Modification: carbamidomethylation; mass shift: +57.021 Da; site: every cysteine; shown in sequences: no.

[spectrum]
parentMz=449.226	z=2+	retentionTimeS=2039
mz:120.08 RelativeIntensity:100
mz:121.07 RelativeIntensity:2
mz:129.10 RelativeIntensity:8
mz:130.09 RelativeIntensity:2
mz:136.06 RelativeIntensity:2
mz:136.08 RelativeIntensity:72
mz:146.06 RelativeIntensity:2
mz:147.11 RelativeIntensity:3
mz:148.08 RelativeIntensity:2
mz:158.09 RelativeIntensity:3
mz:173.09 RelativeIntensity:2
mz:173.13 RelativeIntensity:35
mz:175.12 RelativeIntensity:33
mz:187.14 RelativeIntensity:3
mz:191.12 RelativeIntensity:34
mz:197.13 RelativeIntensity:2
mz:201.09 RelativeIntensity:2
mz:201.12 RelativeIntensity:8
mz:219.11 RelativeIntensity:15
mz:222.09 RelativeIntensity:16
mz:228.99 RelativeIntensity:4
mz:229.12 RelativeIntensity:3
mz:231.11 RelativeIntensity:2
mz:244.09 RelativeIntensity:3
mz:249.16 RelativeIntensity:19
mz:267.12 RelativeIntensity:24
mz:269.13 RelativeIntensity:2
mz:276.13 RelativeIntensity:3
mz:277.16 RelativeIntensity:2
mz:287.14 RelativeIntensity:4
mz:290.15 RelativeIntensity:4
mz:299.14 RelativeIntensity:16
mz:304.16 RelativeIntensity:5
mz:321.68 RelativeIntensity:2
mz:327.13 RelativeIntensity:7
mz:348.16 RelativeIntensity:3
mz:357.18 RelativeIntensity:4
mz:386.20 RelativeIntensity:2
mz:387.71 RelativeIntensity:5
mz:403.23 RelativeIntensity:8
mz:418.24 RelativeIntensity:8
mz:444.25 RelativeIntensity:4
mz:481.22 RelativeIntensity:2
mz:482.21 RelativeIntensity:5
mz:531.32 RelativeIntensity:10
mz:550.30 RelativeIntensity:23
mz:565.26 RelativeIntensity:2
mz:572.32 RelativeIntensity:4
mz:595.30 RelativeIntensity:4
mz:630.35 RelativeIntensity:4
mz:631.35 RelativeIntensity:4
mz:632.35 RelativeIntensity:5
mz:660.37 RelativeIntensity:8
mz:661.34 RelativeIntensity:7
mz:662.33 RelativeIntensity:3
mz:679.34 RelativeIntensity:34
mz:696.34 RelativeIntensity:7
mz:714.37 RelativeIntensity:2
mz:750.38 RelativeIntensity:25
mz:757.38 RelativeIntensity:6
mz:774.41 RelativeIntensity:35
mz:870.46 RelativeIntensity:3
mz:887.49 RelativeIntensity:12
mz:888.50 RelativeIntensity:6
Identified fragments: y1 = 175.12 | y2 = 304.16 | y3 = 403.23 | y4 = 550.30 | y5 = 679.34 | y6 = 750.38 | b2 = 219.11 | b3 = 348.16 | y1-NH3 = 158.09 | y2-NH3 = 287.14 | y3-NH3 = 386.20 | a2 = 191.12 | int. AE-CO = 173.09 | int. AE = 201.09 | int. VE-CO = 201.12 | int. VE = 229.12 | Imm-F = 120.08
Top hit: FAEFVER
Confidence: secure, 99%
Modifications: none
Intensity explained: 44%
Backbone bonds with an ion: 6 of 6
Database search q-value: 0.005
Precursor neutral mass: 896.437 Da
Peptide ends: one end was not made by the enzyme

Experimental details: Sample details: organism: Metallosphaera javensis and Candidatus Micrarchaeota ARM-1; material: whole cells; treatment: co-culture with symbiont ARM-1. Proteins were proteolysed with trypsin. Acquisition details: instrument Orbitrap Exploris 480, fragmentation HCD.